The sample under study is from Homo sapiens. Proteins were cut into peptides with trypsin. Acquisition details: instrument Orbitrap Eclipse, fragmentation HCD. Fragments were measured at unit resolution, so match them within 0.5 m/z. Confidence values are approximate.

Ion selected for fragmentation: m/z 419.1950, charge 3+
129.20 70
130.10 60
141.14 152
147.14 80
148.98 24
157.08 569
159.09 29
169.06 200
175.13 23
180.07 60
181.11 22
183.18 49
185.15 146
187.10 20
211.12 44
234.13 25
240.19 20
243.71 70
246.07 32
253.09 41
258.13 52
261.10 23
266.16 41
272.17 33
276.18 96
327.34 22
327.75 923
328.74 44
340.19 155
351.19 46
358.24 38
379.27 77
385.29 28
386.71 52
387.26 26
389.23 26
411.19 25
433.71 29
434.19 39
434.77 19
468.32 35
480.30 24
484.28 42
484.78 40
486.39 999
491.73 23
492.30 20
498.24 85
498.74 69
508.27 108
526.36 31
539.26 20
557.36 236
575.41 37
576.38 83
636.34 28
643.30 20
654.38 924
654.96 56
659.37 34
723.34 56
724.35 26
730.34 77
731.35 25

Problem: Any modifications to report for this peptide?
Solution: No, there is none to report.

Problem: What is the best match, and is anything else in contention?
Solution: QFEHLDPQNQ
Conf.: 85%
Alternatives: SWDHSEELPR [5%]
The evidence is split between these peptides.

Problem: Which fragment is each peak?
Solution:
147.14  y1
261.10  y2
389.23  y3
486.39  y4
276.18  b2
498.24  b8++
387.26  b3-H2O

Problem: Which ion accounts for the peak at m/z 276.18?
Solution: The annotation at m/z 276.18 is b2, which stands for the first 2 residues (QF), charge 1+.